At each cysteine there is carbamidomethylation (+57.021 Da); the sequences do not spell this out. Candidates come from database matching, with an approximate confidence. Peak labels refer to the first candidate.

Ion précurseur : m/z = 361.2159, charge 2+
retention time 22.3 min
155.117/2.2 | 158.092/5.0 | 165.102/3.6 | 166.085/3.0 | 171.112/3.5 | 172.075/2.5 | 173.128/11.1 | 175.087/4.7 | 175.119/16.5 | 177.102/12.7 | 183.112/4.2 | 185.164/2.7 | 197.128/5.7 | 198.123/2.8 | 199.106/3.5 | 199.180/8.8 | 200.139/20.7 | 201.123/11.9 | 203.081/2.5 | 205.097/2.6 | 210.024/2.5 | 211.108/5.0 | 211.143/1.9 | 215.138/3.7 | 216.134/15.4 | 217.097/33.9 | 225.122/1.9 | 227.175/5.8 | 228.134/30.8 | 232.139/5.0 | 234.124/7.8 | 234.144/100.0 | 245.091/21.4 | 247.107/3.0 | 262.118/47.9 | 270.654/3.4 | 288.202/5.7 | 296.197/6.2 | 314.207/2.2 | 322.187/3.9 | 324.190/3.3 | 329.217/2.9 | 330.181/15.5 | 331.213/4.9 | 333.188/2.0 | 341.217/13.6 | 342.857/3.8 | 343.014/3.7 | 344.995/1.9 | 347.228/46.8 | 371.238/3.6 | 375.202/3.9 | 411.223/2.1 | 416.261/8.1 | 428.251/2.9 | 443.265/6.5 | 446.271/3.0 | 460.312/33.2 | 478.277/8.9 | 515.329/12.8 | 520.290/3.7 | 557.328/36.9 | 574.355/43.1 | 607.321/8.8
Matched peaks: 347.228 -> y3 | 460.312 -> y4 | 574.355 -> y6 | 205.097 -> b2 | 262.118 -> b3 | 375.202 -> b4 | 329.217 -> y3-H2O | 557.328 -> y6-NH3 | 177.102 -> a2 | 234.124 -> a3 | 228.134 -> GGI internal | 296.197 -> ISL-H2O internal | 314.207 -> ISL internal
Proposed sequence: FGGISLK, toss-up, 60% / FGGILSK, long shot, 5%

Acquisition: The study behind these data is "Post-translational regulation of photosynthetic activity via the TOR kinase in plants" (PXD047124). The sample under study is from Nicotiana benthamiana. Experimental condition: material: leaf; treatment: biotin labelling; time: 30 min; extract: streptavidin enrichment of biotinylated proteins. Proteolytic enzyme: trypsin. Which instrument and fragmentation? Q Exactive and HCD.